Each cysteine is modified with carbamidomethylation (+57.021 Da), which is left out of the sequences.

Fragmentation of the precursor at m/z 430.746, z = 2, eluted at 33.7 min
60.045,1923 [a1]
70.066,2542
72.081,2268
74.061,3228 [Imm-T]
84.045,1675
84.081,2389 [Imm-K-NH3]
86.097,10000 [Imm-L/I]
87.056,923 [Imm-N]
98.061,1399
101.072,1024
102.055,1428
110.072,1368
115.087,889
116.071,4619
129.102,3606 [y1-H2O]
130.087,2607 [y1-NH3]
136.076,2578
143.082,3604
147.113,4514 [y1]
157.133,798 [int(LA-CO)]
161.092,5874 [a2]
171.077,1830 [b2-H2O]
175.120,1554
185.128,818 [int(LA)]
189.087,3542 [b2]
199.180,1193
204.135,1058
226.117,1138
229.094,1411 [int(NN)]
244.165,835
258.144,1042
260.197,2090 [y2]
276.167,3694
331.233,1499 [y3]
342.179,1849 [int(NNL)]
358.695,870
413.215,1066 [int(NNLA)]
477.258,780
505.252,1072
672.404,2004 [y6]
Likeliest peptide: STNNLALK
How sure: 98%
Modified residues: none | Calculated monoisotopic mass: 859.4763 Da | Explained intensity: 59% | Cleavages seen: 4 of 7 | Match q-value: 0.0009 | Protein's organism: Caenorhabditis elegans | Precursor neutral mass: 859.477 Da

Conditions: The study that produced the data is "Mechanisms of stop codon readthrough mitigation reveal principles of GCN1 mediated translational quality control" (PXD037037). The study covers Caenorhabditis elegans and Homo sapiens. Protein cleavage by trypsin. Fragmentation: HCD; instrument: Q Exactive HF.